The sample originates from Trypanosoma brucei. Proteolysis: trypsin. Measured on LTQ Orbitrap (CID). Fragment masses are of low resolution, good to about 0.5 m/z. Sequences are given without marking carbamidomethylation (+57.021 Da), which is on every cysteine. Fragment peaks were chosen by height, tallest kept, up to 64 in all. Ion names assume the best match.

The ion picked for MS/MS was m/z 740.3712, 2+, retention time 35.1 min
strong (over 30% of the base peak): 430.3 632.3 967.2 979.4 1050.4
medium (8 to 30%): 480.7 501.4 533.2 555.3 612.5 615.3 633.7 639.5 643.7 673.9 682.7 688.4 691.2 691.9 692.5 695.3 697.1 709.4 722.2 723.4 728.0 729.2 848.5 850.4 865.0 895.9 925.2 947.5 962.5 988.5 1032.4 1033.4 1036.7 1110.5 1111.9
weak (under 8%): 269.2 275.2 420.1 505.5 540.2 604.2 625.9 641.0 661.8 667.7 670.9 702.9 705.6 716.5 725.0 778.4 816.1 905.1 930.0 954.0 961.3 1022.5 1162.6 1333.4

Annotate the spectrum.
mz,ion
430.3,y3
1050.4,b10
979.4,b9
632.3,y5 or b6
947.5,y8
1110.5,y9
848.5,y7 or b8
501.4,y4
962.5,b9-NH3
1032.4,b10-H2O
533.2,b5
615.3,b6-NH3 or y5-NH3
1022.5,a10
961.3,b9-H2O
505.5,a5
716.5,b7-NH3

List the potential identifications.
AINAYVTDMAPWK
Conf.: 99%
Lower-ranked matches: none in contention

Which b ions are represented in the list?
b5, b9 and b10.

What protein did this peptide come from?
methionine--tRNA ligase (Tb10.70.6470, Q38C91), residues 674 to 686.